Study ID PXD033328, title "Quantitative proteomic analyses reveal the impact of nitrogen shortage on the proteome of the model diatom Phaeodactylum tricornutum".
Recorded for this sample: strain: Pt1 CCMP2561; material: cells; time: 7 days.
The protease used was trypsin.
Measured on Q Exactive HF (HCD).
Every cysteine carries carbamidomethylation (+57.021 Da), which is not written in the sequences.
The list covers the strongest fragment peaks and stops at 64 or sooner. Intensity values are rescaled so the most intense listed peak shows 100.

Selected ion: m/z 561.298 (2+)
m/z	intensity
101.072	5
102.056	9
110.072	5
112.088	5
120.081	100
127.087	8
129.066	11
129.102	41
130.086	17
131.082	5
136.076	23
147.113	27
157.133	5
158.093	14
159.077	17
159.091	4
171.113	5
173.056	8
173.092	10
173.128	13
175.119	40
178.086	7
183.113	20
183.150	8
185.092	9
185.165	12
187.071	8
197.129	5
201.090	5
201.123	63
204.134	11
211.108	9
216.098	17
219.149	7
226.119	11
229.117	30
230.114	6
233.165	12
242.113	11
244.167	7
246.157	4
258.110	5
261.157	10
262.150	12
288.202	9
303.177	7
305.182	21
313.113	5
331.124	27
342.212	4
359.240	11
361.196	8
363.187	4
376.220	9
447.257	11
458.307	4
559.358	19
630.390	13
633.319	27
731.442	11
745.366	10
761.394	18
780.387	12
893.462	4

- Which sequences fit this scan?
  EVLFGEAATGK [almost certain]

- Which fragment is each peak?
  120.081 is imm(F), 201.123 is a2, 129.102 is y1-H2O, 229.117 is b2, 633.319 is y7, 147.113 is y1, 305.182 is y3, 130.086 is y1-NH3, 780.387 is y8, 447.257 is y5, 204.134 is y2, 102.056 is a1, 211.108 is b2-H2O, 376.220 is y4, 230.114 is int ATG, 258.110 is int GEA, 893.462 is y9